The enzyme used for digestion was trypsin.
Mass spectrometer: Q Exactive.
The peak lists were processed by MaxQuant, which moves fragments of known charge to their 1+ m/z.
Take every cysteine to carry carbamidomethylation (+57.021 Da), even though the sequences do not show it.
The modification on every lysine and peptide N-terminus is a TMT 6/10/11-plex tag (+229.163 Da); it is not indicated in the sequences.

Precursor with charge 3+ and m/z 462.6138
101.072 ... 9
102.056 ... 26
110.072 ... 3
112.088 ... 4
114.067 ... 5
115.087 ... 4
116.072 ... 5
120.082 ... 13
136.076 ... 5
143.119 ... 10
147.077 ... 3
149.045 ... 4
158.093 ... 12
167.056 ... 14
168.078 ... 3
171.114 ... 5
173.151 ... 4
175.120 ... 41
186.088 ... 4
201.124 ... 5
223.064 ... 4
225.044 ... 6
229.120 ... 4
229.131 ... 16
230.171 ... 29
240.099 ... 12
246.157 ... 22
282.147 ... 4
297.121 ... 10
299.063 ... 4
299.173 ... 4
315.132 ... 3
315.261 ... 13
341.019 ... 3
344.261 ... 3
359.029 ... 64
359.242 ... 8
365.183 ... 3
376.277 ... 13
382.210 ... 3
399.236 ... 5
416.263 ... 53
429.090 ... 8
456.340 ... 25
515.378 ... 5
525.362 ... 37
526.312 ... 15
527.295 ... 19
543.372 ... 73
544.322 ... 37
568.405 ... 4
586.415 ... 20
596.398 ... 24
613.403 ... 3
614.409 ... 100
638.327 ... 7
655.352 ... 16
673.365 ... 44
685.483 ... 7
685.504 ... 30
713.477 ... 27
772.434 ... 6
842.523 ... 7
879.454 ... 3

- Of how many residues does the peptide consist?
  The peptide is 11 residues long.

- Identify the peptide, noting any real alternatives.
  LLSAVEQGLAR (99%)

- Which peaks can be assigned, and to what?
  175.120: y1, 246.157: y2, 359.242: y3, 416.263: y4, 544.322: y5, 673.365: y6, 772.434: y7, 456.340: b2, 543.372: b3, 614.409: b4, 713.477: b5, 842.523: b6, 158.093: y1-NH3, 229.131: y2-NH3, 399.236: y4-NH3, 527.295: y5-NH3, 655.352: y6-H2O, 525.362: b3-H2O, 596.398: b4-H2O, 315.261: a1, 515.378: a3, 586.415: a4, 685.483: a5, 143.119: internal-AV-CO, 171.114: internal-AV, 186.088: internal-QG, 201.124: internal-LS, 229.120: internal-VE, 297.121: internal-EQG-H2O, 299.173: internal-QGL, 315.132: internal-EQG, 101.072: imm Q, 102.056: imm E, 112.088: imm R-NH3, 230.171: tag ion

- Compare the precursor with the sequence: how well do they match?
  The computed m/z is 462.6153; the error is therefore -3.3 ppm.

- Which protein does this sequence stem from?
  Response regulator (ntrX, Q0K5H1), residues 110 to 120.

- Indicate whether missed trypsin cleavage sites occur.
  No missed sites.